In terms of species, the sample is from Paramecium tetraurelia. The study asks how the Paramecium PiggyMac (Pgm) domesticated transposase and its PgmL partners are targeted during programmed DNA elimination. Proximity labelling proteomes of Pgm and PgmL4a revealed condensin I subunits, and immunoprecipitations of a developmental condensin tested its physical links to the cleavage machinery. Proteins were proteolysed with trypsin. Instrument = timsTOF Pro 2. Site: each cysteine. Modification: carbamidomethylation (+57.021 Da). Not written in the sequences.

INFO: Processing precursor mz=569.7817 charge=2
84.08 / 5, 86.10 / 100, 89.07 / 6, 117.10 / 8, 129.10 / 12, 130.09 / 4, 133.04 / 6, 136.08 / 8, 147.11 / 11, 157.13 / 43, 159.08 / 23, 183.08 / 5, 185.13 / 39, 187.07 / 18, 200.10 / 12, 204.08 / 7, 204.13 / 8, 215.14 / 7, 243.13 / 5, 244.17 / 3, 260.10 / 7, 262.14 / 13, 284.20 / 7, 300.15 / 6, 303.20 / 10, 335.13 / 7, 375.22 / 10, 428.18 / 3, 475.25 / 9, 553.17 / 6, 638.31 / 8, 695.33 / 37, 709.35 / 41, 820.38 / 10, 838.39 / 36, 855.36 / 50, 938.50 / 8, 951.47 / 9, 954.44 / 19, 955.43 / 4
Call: ALVCGYGDVGK
Estimated probability: 99%
Share of listed intensity explained: 61%
Bonds covered: 8 of 10
Protein match: Adenosylhomocysteinase (GSPATT00004317001, A0BCF6)
Organism: Paramecium tetraurelia
Neutral mass: 1137.549 Da
Residues the ladder does not order: A1-L2, G7-D8
Marked peaks:
imm. K-NH3: 84.08
imm. L/I: 86.10
y1-H2O: 129.10
y1-NH3: 130.09
imm. C(cam): 133.04
imm. Y: 136.08
y1: 147.11
a2: 157.13
b2: 185.13
y2: 204.13
internal VC: 260.10
b3: 284.20
y3: 303.20
y8²⁺: 428.18
y5: 475.25
y6: 638.31
y7: 695.33
y8: 855.36
y9: 954.44
Looks chimeric with: DAIEGNYIDK [z=2] - b2 187.07, y2 262.14, b3 300.15, y3 375.22, y6 709.35, y7 838.39, y8 951.47